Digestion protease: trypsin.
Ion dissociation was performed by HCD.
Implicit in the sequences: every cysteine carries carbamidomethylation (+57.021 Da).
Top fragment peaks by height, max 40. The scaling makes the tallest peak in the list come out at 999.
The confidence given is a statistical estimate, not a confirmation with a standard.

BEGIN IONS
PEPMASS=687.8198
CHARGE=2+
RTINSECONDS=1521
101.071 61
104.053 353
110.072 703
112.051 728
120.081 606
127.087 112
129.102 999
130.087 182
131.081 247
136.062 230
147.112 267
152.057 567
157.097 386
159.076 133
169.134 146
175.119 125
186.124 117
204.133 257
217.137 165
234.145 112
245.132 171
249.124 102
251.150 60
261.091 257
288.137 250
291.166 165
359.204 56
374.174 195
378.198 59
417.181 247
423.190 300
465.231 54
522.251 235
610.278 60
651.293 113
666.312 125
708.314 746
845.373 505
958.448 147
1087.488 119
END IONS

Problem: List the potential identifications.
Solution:
1. [+43.0058]-LMELHGEGSSSGK, near certain

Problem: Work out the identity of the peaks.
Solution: 129.102 a1+ | 708.314 y8+ | 110.072 imm H | 845.373 y9+ | 157.097 b1+ | 104.053 imm M | 423.190 y9++ | 147.112 y1+ | 261.091 internal-ME | 204.133 y2+ | 288.137 b2+ | 417.181 b3+ | 522.251 y6+ | 374.174 internal-MEL | 130.087 y1-NH3+ | 291.166 y3+ | 958.448 y10+ | 186.124 y2-H2O+ | 651.293 y7+ | 251.150 internal-LH | 378.198 y4+ | 465.231 y5+

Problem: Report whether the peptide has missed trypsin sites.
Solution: None present.